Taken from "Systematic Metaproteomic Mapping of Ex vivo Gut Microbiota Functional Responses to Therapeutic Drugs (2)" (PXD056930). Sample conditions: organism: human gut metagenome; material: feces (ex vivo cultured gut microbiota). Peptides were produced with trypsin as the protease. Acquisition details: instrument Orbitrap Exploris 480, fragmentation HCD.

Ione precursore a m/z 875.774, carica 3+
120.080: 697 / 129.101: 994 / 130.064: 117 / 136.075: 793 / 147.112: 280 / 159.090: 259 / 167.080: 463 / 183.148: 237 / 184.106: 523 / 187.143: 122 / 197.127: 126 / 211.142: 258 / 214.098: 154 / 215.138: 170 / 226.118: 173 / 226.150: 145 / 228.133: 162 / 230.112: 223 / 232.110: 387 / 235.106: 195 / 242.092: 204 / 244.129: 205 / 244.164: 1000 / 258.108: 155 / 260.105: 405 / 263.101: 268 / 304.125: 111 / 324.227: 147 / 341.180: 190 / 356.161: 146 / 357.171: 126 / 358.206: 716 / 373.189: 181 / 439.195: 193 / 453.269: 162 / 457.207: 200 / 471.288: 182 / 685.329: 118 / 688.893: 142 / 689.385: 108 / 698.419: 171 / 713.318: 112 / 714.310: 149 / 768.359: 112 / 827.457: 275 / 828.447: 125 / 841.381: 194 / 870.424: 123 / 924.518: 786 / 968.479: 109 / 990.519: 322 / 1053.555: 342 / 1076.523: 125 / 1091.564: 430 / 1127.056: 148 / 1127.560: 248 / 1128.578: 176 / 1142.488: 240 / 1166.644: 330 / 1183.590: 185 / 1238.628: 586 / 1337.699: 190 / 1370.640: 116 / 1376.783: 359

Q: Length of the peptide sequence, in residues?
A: 21 residues in total.

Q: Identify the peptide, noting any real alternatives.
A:
1. QMLTQEQWDKVFTYENLINPK (99%)

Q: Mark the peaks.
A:
y1 +K	147.112
y2 +P	244.164
y3 +N	358.206
y4 +I	471.288
y6 +NL	698.419
y7 +E	827.457
y8 +Y	990.519
y9 +T	1091.564
y10 +F	1238.628
y11 +V	1337.699
y17^2	1076.523
y18^2 +T	1127.056
y19^2 +L	1183.590
b2 +QM	260.105
b3 +L	373.189
y1-H2O	129.101
y3-NH3	341.180
b2-H2O	242.092
b3-NH3	356.161
b4-NH3	457.207
b6-H2O	713.318
b6-NH3	714.310
b7-H2O	841.381
b9-H2O	1142.488
b11-NH3	1370.640
b11-H2O^2	685.329
a2	232.110
internal LT-CO	187.143
internal LT-H2O	197.127
internal LT	215.138
internal NL	228.133
internal TQ	230.112
internal DK	244.129
internal QE	258.108
imm F	120.080
imm Y	136.075
imm W	159.090
y18^2 iso1	1127.560

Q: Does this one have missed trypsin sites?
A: Total missed: 1 (after K10).

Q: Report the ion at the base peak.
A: m/z 244.164 represents y2, namely the last 2 residues (PK), charge 1+.

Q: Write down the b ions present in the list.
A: b2 and b3.